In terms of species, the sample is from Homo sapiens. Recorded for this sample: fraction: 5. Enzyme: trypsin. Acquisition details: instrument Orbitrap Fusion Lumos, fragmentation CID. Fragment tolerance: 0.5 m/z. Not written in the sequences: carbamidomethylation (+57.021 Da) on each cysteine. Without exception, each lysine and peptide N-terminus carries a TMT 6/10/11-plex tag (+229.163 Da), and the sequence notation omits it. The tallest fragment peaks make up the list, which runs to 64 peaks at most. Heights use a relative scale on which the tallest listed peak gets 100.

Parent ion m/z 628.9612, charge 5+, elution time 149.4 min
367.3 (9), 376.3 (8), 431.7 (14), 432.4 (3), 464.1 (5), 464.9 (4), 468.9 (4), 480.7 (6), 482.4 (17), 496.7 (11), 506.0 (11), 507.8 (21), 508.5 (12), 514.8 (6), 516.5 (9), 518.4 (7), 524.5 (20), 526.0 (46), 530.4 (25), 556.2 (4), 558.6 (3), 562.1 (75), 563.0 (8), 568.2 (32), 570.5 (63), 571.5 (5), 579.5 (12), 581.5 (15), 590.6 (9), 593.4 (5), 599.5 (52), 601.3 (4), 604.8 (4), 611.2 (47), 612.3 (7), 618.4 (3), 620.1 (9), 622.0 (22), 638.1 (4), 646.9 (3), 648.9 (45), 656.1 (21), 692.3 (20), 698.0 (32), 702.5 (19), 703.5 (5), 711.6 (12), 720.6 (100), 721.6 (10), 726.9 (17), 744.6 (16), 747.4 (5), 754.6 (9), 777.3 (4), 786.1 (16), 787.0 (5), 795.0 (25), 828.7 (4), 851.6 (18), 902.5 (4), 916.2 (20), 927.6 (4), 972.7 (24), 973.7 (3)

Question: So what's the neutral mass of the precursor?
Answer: Computed: 3139.770 Da. Method: (m/z − 1.00728) × 5.

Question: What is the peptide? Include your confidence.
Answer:
- ADIEDELDKTIELFSTEKK (prob. 0.99)

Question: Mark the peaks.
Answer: y2^2+ = 367.3, y1 = 376.3, y4^2+ = 482.4, y5^2+ = 526.0, y6^2+ = 599.5, y7^2+ = 656.1, y8^2+ = 720.6, b9^2+ = 744.6, b10-H2O^2+ = 786.1, b10^2+ = 795.0, b11^2+ = 851.6, b6 = 902.5, b12^2+ = 916.2, b13^2+ = 972.7